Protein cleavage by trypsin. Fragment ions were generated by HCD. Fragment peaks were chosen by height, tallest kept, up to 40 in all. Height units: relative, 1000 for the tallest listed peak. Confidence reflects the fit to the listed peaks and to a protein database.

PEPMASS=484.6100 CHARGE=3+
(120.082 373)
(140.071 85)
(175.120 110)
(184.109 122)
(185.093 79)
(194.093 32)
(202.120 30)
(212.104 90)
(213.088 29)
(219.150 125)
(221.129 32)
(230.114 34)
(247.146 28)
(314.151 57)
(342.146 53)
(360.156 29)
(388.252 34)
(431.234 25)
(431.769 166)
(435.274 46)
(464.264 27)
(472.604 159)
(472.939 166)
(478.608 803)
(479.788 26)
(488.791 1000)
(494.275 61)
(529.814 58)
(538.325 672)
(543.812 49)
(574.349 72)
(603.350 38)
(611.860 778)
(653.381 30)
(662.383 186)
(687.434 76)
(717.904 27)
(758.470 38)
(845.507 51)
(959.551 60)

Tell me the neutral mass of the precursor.
Computed: 1450.808 Da. Method: (m/z − 1.00728) × 3.

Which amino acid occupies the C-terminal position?
Arginine, symbol R.

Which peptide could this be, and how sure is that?
QTFVNSAIRFLR (prob. 0.99)

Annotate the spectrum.
immonium F = 120.082 | y1 = 175.120 | a2 = 202.120 | b2-H2O = 212.104 | b2-NH3 = 213.088 | FV-CO internal = 219.150 | b2 = 230.114 | FV internal = 247.146 | b3-NH3 = 360.156 | y6²⁺ = 388.252 | y7²⁺ = 431.769 | y3 = 435.274 | p-H2O³⁺ = 478.608 | y8-H2O²⁺ = 479.788 | y8²⁺ = 488.791 | y9-NH3²⁺ = 529.814 | y9²⁺ = 538.325 | y4-NH3 = 574.349 | y10-NH3²⁺ = 603.350 | y10²⁺ = 611.860 | y11-H2O²⁺ = 653.381 | y11²⁺ = 662.383 | y5-NH3 = 687.434 | y6-NH3 = 758.470 | y7-NH3 = 845.507 | y8-NH3 = 959.551

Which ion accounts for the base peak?
The ion observed at m/z 488.791 is y8²⁺. It represents the last 8 residues (NSAIRFLR), charge 2+.